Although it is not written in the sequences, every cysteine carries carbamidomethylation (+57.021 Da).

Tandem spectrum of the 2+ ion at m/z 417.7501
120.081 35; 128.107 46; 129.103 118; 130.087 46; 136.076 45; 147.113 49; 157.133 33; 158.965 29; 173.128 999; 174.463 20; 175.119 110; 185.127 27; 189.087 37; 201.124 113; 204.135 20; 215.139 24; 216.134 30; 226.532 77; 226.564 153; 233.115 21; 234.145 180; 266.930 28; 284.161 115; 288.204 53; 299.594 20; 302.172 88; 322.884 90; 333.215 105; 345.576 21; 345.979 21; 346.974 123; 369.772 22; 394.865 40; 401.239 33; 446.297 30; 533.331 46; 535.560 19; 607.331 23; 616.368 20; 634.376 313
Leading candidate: TVTSIVSK (0.99)
Formula: C36H67N9O13 | Calculated monoisotopic mass: 833.4858 Da | Mass error: -0.2 ppm | Share of listed intensity explained: 69% | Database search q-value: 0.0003 | From protein: Eukaryotic translation initiation factor 3 subunit C (NIP1, S8FND6) | Order not shown by the fragments: T1-V2
Explained peaks: 129.10 (y1-18) | 130.09 (y1-17) | 147.11 (y1) | 173.13 (a2) | 189.09 (TS internal) | 201.12 (b2) | 215.14 (y4-17^2) | 216.13 (y2-18) | 234.15 (y2) | 284.16 (b3-18) | 302.17 (b3) | 333.22 (y3) | 401.24 (VTSI internal) | 446.30 (y4) | 533.33 (y5) | 616.37 (y6-18) | 634.38 (y6)

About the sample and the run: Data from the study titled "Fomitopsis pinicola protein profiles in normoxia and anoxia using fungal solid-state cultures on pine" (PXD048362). The origin of the sample is Fomitopsis pinicola. Protease: trypsin. The peptides were measured on Orbitrap Exploris 480.